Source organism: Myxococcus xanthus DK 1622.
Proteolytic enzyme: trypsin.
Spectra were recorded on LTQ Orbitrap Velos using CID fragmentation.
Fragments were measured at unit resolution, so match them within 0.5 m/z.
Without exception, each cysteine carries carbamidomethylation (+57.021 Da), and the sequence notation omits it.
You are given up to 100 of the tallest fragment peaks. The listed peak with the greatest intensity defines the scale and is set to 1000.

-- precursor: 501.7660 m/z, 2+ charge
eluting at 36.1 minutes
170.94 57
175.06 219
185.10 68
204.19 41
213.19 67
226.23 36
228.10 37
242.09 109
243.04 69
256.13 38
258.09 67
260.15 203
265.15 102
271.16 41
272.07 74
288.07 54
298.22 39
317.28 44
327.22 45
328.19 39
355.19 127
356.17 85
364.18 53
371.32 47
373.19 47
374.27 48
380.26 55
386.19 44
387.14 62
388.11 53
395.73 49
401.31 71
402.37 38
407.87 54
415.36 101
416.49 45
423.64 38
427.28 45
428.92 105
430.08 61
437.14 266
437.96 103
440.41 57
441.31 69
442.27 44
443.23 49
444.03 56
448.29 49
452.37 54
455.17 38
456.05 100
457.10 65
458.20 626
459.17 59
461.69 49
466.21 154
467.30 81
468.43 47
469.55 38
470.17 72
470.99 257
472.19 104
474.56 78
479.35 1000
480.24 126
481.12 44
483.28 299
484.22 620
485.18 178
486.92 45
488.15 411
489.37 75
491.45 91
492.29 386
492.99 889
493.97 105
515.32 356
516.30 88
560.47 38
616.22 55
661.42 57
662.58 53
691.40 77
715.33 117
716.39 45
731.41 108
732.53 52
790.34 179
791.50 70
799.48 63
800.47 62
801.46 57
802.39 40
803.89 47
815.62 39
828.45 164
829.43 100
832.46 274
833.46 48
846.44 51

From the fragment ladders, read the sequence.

In neutral form, the 2+ precursor at m/z 501.7660 has a mass of 1001.517 Da.

y ions: C-terminus first, starting mass water plus a proton (19.018):
y1 175.06: +156.04 = R
y 515.32: +340.26 = a gap of unknown composition
y 731.41: +216.09 = possibly D + T, or E + S (order not shown)
y 846.44: +115.03 = D
Difference between MH+ and the last y ion: 156.08 = R

b ladder, starting at 1.007 for a proton, read from the N-terminus:
b2 272.07: +271.06 = possibly D + R (order not shown)
b3 373.19: +101.12 = T
b4 488.15: +114.96 = D
b5 616.22: +128.07 = K/Q
b6 715.33: +99.11 = V
b7 828.45: +113.12 = L/I
Subtracting water and the last b ion from MH+: 156.06 = R

The matched peptide reads RDTDQVIR and has a calculated mass of 1001.525 Da. The ladders do not distinguish L from I or K from Q.

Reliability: 0.90
Peak identities:
175.06 → y1
271.16 → y2-NH3
272.07 → b2
355.19 → b3-H2O
373.19 → b3
470.17 → b4-H2O
488.15 → b4
492.99 → prec-H2O++
515.32 → y4
516.30 → y4 isotope
616.22 → b5
715.33 → b6
716.39 → b6 isotope
731.41 → y6
732.53 → y6 isotope
828.45 → b7
846.44 → y7